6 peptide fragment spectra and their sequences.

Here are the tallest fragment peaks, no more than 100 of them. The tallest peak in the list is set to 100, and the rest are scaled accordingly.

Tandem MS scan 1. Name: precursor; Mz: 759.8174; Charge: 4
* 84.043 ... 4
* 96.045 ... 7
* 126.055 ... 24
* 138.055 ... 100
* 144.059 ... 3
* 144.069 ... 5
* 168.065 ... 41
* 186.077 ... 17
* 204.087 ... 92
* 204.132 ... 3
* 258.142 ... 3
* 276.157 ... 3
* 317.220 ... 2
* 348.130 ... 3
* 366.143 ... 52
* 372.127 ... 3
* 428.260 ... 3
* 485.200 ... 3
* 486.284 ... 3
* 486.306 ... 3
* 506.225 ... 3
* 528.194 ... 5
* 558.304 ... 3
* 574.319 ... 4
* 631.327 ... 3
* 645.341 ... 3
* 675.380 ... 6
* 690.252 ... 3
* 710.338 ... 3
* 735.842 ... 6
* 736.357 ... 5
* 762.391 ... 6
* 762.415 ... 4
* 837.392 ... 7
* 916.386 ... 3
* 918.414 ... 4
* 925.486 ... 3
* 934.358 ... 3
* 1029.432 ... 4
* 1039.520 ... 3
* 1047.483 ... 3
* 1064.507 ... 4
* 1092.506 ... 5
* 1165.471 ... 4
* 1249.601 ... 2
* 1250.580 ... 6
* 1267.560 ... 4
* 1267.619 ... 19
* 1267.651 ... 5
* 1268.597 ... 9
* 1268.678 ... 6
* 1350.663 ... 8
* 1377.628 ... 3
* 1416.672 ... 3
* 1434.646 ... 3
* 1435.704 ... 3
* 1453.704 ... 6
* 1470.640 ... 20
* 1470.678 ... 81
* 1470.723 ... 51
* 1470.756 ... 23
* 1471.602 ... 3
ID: LDNYSTQELGK, glycosylated (about 1769 Da of glycan, composition uncertain) 0.90
Interpreted peaks: 138.055 (ox HexNAc fragment), 168.065 (ox HexNAc-2H2O), 186.077 (ox HexNAc-H2O), 204.087 (ox HexNAc), 204.132 (y2), 317.220 (y3), 366.143 (ox HexHexNAc), 506.225 (b4), 528.194 (ox Hex2HexNAc), 574.319 (y5), 675.380 (y6), 735.842 (Y1 2+), 762.391 (y7), 837.392 (Y2 2+), 918.414 (Y3 2+), 1039.520 (y9), 1047.483 (b9-NH3), 1064.507 (b9), 1267.619 (Y0), 1470.678 (Y1)

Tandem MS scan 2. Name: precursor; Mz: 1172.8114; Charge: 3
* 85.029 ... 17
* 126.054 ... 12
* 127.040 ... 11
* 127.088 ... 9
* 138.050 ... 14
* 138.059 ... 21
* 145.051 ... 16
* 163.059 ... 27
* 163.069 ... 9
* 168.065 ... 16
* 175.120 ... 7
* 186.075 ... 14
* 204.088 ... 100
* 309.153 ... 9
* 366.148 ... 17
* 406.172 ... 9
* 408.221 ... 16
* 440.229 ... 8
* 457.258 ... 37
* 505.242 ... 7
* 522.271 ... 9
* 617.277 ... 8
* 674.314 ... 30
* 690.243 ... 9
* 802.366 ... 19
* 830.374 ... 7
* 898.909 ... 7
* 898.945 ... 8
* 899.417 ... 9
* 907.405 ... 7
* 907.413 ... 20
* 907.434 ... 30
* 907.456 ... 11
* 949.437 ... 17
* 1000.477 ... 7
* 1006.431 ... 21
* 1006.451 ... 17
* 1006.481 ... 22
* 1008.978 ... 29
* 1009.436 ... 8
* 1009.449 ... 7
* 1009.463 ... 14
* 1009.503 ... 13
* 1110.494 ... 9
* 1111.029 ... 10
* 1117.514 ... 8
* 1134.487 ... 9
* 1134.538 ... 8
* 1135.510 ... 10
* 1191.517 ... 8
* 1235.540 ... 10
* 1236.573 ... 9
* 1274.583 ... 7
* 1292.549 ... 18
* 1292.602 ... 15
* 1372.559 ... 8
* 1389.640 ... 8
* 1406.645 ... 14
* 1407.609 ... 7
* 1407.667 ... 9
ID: GPPGVN[+1702.5813]GTQGFQGC[+57.0215]PGQR 0.90
Precursor error: -0.4 ppm
Intensity explained: 52%
Interpreted peaks: 127.088 (a2), 168.065 (ox HexNAc-2H2O), 175.120 (y1), 186.075 (ox HexNAc-H2O), 204.088 (ox HexNAc), 309.153 (b4), 408.221 (b5), 440.229 (y4-NH3), 457.258 (y4), 505.242 (b6-NH3), 522.271 (b6), 617.277 (y5), 674.314 (y6), 802.366 (y7), 830.374 (y16 2+), 907.434 (Y0 2+), 949.437 (y8), 1006.451 (y9), 1008.978 (Y1 2+), 1110.494 (Y2 2+), 1191.517 (Y3 2+), 1235.540 (y11), 1274.583 (y12-H2O), 1292.602 (y12), 1406.645 (y13)

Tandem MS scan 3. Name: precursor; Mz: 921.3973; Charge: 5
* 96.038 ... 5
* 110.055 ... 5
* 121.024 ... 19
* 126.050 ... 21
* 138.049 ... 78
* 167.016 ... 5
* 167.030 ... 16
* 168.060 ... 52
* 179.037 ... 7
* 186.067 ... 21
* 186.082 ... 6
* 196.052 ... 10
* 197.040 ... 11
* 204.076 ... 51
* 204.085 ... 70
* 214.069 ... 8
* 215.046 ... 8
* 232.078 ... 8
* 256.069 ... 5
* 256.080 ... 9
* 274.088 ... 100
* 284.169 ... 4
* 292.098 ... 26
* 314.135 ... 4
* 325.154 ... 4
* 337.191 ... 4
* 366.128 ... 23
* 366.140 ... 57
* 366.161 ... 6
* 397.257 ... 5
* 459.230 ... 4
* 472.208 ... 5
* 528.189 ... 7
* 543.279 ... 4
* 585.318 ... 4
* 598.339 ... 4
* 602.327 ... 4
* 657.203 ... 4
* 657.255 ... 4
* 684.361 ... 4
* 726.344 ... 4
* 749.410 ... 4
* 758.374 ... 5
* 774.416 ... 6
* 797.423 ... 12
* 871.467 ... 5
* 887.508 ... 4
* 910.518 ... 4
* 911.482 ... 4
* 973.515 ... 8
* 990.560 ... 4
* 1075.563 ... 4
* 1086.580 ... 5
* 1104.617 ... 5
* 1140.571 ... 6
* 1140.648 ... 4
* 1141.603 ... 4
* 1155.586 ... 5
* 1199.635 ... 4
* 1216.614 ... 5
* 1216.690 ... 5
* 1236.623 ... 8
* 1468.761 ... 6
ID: GLGFNLTELAEAEIHK plus an N-glycan near 2861 Da; its composition is open 0.90
Interpreted peaks: 204.085 (ox HexNAc), 274.088 (ox NeuAc-H2O), 284.169 (y2), 292.098 (ox NeuAc), 366.140 (ox HexHexNAc), 397.257 (y3), 528.189 (ox Hex2HexNAc), 602.327 (b6), 684.361 (y12 2+), 797.423 (y7), 871.467 (Y0 2+), 1140.571 (y10), 1155.586 (Y3 2+), 1216.614 (b12), 1236.623 (y11-NH3)

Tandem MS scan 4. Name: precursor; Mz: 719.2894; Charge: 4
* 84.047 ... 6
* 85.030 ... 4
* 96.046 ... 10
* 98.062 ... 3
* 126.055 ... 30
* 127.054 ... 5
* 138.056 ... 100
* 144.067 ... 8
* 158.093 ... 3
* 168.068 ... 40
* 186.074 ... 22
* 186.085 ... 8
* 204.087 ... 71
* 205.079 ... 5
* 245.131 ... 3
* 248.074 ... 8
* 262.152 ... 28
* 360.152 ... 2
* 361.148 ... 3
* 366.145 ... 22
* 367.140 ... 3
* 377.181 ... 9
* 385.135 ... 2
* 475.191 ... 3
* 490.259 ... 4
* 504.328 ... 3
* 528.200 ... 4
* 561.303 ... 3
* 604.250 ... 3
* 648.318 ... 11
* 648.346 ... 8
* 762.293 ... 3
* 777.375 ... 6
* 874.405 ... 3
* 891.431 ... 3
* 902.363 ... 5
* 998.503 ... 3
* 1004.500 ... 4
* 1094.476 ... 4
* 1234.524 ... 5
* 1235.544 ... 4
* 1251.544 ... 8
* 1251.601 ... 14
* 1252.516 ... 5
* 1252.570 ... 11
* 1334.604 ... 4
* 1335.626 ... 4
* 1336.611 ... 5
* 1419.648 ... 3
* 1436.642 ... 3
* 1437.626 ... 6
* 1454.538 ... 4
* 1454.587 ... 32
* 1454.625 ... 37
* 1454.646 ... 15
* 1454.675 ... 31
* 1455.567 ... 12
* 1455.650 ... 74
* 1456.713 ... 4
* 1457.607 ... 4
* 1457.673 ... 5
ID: SC[+57.0215]IN[+1622.5816]ESAIDSR 0.90
Precursor error: -3.2 ppm
Intensity explained: 51%
Interpreted peaks: 138.056 (ox HexNAc fragment), 144.067 (ox HexNAc fragment), 158.093 (y1-NH3), 168.068 (ox HexNAc-2H2O), 186.074 (ox HexNAc-H2O), 204.087 (ox HexNAc), 248.074 (b2), 262.152 (y2), 360.152 (y3-NH3), 361.148 (b3), 366.145 (ox HexHexNAc), 377.181 (y3), 475.191 (b4), 490.259 (y4), 528.200 (ox Hex2HexNAc), 561.303 (y5), 604.250 (b5), 648.318 (y6), 777.375 (y7), 874.405 (y8-NH3), 891.431 (y8), 1004.500 (y9), 1251.544 (Y0), 1454.646 (Y1)

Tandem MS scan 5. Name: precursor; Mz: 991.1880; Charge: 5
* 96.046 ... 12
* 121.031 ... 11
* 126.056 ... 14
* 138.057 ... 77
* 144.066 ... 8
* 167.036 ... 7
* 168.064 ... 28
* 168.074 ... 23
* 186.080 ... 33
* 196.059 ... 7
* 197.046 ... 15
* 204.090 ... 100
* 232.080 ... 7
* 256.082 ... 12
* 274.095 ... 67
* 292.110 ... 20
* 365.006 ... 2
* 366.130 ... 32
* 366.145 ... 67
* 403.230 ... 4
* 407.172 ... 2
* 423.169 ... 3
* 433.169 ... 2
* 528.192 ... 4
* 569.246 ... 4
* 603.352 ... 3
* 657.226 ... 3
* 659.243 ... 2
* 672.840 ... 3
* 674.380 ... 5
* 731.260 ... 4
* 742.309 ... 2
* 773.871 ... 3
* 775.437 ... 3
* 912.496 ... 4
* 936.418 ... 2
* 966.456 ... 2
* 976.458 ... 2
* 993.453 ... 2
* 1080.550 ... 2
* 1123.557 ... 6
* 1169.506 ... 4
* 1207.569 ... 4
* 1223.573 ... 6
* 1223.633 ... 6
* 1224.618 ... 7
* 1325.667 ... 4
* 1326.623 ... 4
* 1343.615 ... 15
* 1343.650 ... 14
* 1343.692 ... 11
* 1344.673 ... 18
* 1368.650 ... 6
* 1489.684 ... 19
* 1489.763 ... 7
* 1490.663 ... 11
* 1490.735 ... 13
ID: NNHTASILDR plus an N-glycan near 3809 Da; its composition is open, taking the precursor as the M+2 isotope peak 0.90
Interpreted peaks: 138.057 (ox HexNAc fragment), 144.066 (ox HexNAc fragment), 168.064 (ox HexNAc-2H2O), 204.090 (ox HexNAc), 274.095 (ox NeuAc-H2O), 366.145 (ox HexHexNAc), 403.230 (y3), 528.192 (ox Hex2HexNAc), 603.352 (y5), 657.226 (ox HexHexNAcNeuAc), 674.380 (y6), 773.871 (Y2 2+), 775.437 (y7), 912.496 (y8), 966.456 (b9), 1343.650 (Y1), 1489.684 (Y1+Fuc)

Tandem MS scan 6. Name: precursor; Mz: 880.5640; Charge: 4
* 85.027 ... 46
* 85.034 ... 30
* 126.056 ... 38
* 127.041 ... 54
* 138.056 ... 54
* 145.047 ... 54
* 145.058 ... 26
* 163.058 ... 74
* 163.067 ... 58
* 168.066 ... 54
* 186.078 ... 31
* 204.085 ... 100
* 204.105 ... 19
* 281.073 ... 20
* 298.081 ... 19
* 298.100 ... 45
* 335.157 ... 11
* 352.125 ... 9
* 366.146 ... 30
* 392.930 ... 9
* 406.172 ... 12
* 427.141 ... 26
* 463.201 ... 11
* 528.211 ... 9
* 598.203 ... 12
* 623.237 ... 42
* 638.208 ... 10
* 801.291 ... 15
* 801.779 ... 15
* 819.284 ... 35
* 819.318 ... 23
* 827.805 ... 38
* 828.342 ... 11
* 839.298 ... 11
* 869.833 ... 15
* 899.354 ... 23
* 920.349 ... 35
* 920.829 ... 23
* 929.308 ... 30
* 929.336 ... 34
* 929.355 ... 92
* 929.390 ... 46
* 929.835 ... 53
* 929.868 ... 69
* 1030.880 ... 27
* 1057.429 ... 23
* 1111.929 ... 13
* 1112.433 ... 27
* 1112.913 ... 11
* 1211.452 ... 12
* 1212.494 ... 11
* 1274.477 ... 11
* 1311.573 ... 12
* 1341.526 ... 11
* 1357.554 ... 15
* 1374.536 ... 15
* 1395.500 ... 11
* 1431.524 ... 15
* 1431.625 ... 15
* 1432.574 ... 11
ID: C[+57.0215]HEGN[+1864.6342]GTFEC[+57.0215]GAC[+57.0215]R 0.90
Precursor error: -4.4 ppm
Intensity explained: 39%
Interpreted peaks: 138.056 (ox HexNAc fragment), 168.066 (ox HexNAc-2H2O), 186.078 (ox HexNAc-H2O), 204.085 (ox HexNAc), 298.100 (b2), 366.146 (ox HexHexNAc), 427.141 (b3), 463.201 (y4), 598.203 (b5), 623.237 (y5), 638.208 (b6-NH3), 827.805 (Y0 2+), 899.354 (y7), 929.355 (Y1 2+), 1030.880 (Y2 2+), 1057.429 (y9), 1111.929 (Y3 2+), 1112.433 (Y3 2+ 13C), 1211.452 (y11-NH3)

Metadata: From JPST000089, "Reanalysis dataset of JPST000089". Source organism: Homo sapiens. The digest was prepared with trypsin. Tandem mass spectra were obtained on TripleTOF 5600.